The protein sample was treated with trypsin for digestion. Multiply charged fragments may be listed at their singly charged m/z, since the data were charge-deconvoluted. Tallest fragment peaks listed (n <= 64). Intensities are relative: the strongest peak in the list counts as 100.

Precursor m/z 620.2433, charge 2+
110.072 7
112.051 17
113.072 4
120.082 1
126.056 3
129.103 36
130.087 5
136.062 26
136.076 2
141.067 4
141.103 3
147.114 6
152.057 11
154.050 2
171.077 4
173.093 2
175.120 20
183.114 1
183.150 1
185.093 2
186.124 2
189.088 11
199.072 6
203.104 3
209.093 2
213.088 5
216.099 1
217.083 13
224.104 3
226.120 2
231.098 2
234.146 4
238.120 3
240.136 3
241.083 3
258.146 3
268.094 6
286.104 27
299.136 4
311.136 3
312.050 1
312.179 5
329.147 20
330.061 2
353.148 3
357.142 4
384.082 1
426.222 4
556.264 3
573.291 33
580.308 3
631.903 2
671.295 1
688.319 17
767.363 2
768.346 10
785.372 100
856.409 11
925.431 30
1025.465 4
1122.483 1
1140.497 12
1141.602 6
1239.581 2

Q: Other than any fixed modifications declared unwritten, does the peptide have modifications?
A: Yes, it is modified: phosphorylation on S3.

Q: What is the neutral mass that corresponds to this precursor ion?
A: First m/z − 1.00728, then × 2: 1238.472 Da.

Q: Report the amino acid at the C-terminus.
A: The residue is arginine (R).

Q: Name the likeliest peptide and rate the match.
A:
  SES[+79.9663]APDFNHR (confidence 98%)

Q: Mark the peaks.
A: 175.120 y1, 312.179 y2, 426.222 y3, 573.291 y4, 688.319 y5, 785.372 y6, 856.409 y7, 217.083 b2, 384.082 b3, 556.264 y4-NH3, 671.295 y5-NH3, 767.363 y6-H2O, 768.346 y6-NH3, 925.431 y8-H3PO4, 199.072 b2-H2O, 286.104 b3-H3PO4, 357.142 b4-H3PO4, 189.088 a2, 185.093 internal-PD-CO, 213.088 internal-PD, 110.072 immonium H, 120.082 immonium F

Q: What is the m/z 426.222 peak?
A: Identity of m/z 426.222: y3 - the last 3 residues (NHR), charge 1+.